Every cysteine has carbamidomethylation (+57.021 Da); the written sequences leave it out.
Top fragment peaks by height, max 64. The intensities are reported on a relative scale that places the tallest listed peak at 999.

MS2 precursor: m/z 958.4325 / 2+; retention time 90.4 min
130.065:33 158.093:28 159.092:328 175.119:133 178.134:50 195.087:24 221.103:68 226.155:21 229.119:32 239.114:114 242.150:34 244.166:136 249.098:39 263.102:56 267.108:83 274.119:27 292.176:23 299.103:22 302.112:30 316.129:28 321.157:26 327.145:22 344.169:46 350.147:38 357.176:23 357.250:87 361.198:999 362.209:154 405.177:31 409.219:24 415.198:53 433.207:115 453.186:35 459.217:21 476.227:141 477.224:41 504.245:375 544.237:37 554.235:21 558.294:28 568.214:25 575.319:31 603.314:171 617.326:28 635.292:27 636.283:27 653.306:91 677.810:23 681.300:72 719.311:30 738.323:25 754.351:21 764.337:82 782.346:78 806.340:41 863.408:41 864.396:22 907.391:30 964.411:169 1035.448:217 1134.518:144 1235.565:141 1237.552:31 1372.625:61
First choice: IDWEHTVAGTSGADDWR
Match confidence: secure, 99%
Modifications: none; Molecular formula: C83H118N24O29; Share of listed intensity explained: 67%; Cleavages seen: 13 of 16; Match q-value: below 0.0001; From protein: Hcp family type VI secretion system effector (PMI0750, B4EVA3); Location: 151-167; Species: Proteus mirabilis; Stretches of unproven order: I1-D2, G12-D14
Matched peaks: 158.09 (y1-NH3) | 159.09 (immonium W) | 175.12 (y1) | 221.10 (internal-HT-H2O) | 229.12 (b2) | 239.11 (internal-HT) | 249.10 (internal-EH-H2O) | 267.11 (internal-EH) | 274.12 (internal-DW-CO) | 302.11 (internal-DW) | 316.13 (internal-WE) | 344.17 (y2-NH3) | 361.20 (y2) | 409.22 (internal-HTVA) | 415.20 (b3) | 453.19 (internal-WEH) | 476.23 (y3) | 544.24 (b4) | 554.24 (internal-WEHT) | 568.21 (internal-DWEH) | 653.31 (a5) | 677.81 (y13-H2O(2+)) | 681.30 (b5) | 719.31 (y6) | 754.35 (a6) | 764.34 (b6-H2O) | 782.35 (b6) | 806.34 (y7) | 863.41 (b7-H2O) | 907.39 (y8) | 964.41 (y9) | 1035.45 (y10) | 1134.52 (y11) | 1235.57 (y12) | 1372.63 (y13)

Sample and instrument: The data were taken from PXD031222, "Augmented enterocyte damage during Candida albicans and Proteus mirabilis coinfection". Organisms in this study: Candida albicans and Proteus mirabilis HI4320. Sample details: strain: HI4320; medium: KBM cell culture medium; treatment: none (unconditioned medium); time: 5 h. enzyme=trypsin. These spectra were measured on Q Exactive HF.